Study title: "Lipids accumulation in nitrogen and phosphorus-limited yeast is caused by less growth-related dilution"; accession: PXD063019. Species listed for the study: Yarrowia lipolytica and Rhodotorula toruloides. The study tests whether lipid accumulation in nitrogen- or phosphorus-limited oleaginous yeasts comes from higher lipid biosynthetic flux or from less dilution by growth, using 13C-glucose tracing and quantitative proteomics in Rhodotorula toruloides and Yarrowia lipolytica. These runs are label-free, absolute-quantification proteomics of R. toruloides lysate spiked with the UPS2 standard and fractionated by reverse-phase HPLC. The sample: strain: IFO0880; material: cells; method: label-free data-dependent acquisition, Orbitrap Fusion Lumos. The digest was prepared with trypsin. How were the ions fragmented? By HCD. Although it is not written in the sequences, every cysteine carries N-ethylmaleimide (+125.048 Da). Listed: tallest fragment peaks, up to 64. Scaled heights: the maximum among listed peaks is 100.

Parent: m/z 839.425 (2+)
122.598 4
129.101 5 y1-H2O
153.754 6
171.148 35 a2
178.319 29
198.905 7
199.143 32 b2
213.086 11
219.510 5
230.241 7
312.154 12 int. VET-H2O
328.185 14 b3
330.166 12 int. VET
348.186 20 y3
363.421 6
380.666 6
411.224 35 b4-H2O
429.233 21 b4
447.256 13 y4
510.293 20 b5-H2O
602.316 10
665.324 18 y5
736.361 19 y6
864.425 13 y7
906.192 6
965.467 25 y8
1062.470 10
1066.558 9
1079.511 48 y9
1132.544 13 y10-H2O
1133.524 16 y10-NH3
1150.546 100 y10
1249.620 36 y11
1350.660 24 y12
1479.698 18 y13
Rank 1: VVETVANTQAW(+31.99)VSNK, probability 0.90
Modified residues: dioxidation on W11
Formula: C72H116N20O26
Theoretical neutral mass: 1676.8370 Da
Explained intensity: 83%